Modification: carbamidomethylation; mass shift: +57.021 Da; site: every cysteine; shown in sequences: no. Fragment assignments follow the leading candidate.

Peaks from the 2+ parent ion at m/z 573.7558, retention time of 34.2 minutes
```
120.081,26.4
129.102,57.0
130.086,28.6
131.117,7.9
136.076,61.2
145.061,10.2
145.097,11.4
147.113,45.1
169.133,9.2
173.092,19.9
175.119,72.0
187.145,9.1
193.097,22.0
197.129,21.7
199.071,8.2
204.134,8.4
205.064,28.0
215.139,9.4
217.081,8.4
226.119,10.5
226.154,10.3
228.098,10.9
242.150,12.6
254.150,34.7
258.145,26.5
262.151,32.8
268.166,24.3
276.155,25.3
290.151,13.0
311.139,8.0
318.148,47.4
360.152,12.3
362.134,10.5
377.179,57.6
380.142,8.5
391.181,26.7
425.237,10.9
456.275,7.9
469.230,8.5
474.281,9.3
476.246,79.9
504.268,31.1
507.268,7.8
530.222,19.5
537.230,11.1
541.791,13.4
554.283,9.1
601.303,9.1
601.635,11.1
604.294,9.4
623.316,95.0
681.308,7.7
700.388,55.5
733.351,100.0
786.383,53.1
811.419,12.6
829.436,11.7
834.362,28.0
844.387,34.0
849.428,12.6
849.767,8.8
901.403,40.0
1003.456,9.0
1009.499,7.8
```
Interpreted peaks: imm(F) at 120.081 | imm(Y) at 136.076 | b2 at 145.061 | y1 at 175.119 | b3-18 at 228.098 | y2 at 290.151 | y3-17 at 360.152 | y3 at 377.179 | y4 at 476.246 | y5 at 623.316 | y6 at 786.383 | y7 at 901.403
Candidate sequences:
1) GSTDYFVSDR, confident
PTMs: none | Chemical formula: C49H71N13O19 | Theoretical neutral mass: 1145.4989 Da | Error: -1.6 ppm | Cleavages seen: 8 of 9 | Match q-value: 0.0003 | Neutral mass: 1145.497 Da

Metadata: The peptides come from proteins digested with trypsin. Instrument and fragmentation method: Q Exactive Plus, HCD.